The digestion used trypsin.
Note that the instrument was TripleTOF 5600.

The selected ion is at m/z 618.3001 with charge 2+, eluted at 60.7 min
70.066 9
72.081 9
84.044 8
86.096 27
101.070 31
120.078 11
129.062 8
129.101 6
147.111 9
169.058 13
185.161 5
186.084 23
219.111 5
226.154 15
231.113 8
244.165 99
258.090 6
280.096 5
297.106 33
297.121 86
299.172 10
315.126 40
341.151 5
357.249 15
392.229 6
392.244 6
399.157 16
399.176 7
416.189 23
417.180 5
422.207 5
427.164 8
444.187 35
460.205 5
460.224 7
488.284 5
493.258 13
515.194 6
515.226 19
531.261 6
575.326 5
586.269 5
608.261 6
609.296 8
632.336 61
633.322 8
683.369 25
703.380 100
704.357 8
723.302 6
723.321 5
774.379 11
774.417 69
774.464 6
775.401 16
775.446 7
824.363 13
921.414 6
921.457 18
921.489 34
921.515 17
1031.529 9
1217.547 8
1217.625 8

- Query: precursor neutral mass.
  Subtract 1.00728 from the m/z and multiply the result by 2: 1234.586 Da.

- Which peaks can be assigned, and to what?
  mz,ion
147.11,y1
244.17,y2
357.25,y3
488.28,y4
575.33,y5
632.34,y6
703.38,y7
774.42,y8
921.49,y9
315.13,b3
129.10,y1-H2O
226.15,y2-H2O
1031.53,y10-H2O
169.06,b2-H2O
297.12,b3-H2O
444.19,b4-H2O
515.23,b5-H2O
586.27,b6-H2O
609.30,p-H2O++
186.08,GQ internal
219.11,FA internal
70.07,imm(P)
84.04,imm(E-H2O)
86.10,imm(L/I)
101.07,imm(Q)
120.08,imm(F)

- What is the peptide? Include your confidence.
  EGQFAAGSMLPK, 99%

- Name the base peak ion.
  The ion observed at m/z 703.380 is y7. It represents the last 7 residues (AGSMLPK), charge 1+.

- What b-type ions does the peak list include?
  b3.